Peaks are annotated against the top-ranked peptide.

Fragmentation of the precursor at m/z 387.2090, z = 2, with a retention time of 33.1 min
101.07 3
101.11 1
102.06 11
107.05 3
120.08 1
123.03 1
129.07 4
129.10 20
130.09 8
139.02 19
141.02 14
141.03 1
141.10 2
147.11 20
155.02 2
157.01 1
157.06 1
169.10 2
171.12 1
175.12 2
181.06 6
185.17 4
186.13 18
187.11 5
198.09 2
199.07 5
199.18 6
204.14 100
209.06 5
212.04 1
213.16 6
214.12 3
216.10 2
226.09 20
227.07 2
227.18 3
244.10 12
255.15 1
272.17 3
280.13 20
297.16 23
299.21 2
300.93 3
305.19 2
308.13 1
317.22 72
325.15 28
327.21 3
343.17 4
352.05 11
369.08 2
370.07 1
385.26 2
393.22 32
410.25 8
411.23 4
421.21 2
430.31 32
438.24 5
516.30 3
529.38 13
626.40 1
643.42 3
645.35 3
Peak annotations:
ion	m/z
y1 +R	175.12
y2 +P	272.17
y3 +L	385.26
y4 +M	516.30
y5 +E	645.35
b2 +GA	129.07
y2-NH3	255.15
a2	101.07
imm(E)	102.06
Shortlist:
  GAEMLPR, probable, 90%
Mods: none | Chemical formula: C32H56N10O10S | Precursor error: +17.2 ppm | Intensity explained: 5% | Precursor neutral mass: 772.403 Da | Order not shown by the fragments: G1-A2

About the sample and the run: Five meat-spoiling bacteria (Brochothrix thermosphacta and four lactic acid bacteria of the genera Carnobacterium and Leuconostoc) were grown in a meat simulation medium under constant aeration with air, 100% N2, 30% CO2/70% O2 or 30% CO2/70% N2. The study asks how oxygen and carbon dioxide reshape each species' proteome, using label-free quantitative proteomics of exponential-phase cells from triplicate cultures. Recorded for this sample: material: bacterial cells; medium: meat simulation medium; time: exponential growth phase. Digested with trypsin. The spectra come from Q Exactive HF-X, and fragmentation was by HCD.